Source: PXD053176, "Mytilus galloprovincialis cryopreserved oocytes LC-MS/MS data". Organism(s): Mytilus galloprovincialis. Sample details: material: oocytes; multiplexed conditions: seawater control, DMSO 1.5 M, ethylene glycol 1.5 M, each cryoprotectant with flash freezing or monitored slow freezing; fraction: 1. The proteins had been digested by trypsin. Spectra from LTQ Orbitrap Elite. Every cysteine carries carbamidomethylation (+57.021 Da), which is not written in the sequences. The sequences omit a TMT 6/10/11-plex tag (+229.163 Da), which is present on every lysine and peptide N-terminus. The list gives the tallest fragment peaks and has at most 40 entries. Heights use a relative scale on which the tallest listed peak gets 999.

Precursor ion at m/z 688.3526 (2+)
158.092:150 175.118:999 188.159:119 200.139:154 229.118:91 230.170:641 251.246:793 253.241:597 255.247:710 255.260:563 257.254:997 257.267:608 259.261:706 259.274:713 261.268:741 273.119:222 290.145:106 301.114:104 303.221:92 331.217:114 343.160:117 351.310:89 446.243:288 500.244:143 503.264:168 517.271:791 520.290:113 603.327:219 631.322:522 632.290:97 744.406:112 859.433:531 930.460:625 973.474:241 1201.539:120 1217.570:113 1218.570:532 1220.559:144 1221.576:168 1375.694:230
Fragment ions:
y1 +R: 175.118
y2 +D: 290.145
y4 +NI: 517.271
y8: 930.460
b1 +T: 331.217
b2 +D: 446.243
b3 +G: 503.264
b4 +Q: 631.322
b5 +L: 744.406
b6 +D: 859.433
b7 +N: 973.474
y1-NH3: 158.092
y2-NH3: 273.119
y4-NH3: 500.244
a1: 303.221
a4: 603.327
prec: 1375.694
int(DGQ): 301.114
int(LDN): 343.160
cleaved tag: 230.170
Plausible peptides:
1) TDGQLDNIDR - 0.99
Molecular formula: C53[13C]4H95N16[15N]O22
Explained intensity: 44%
Bonds covered: 9 of 9
Protein match: Charged multivesicular body protein 6 (MGAL_10B068798, A0A8B6F624)
Taxon: Mytilus galloprovincialis
Measured neutral mass: 1374.691 Da
Residues whose order the peaks leave open: none